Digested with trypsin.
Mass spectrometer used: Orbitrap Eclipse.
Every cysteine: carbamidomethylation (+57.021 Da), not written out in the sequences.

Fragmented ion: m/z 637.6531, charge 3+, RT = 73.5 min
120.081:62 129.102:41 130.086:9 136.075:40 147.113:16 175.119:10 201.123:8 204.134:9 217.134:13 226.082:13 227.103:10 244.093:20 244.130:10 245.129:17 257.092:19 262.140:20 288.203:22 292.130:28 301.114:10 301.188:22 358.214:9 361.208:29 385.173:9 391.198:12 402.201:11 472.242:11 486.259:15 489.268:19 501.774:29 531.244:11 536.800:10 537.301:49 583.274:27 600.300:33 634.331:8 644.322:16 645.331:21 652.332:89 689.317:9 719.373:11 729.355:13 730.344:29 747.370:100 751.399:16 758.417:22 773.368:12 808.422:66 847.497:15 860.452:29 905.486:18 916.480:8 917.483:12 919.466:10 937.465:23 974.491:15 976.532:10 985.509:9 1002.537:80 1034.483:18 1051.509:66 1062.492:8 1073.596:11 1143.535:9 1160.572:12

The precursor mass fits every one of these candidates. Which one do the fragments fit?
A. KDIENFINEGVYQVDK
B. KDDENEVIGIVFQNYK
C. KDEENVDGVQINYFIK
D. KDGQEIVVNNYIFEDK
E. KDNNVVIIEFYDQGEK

KDIENFINEGVYQVDK, labeled A. Matching the b and y ions to the spectrum gives 16 for A, 2 for B, 3 for C, 3 for D and 2 for E.

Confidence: 0.99
Peak labels:
- 120.081: F immonium
- 129.102: y1-H2O
- 130.086: y1-NH3
- 136.075: Y immonium
- 147.113: y1
- 226.082: internal EN-H2O
- 227.103: b2-NH3
- 244.093: internal EN
- 244.130: b2
- 262.140: y2
- 292.130: internal YQ
- 301.114: internal NEG
- 361.208: y3
- 391.198: internal VYQ
- 472.242: y4-NH3
- 486.259: b4
- 489.268: y4
- 583.274: b5-NH3
- 600.300: b5
- 652.332: y5
- 719.373: a6
- 729.355: b6-H2O
- 730.344: b6-NH3
- 747.370: b6
- 751.399: y6
- 808.422: y7
- 860.452: b7
- 937.465: y8
- 974.491: b8
- 1034.483: y9-NH3
- 1051.509: y9
- 1143.535: b10-NH3
- 1160.572: b10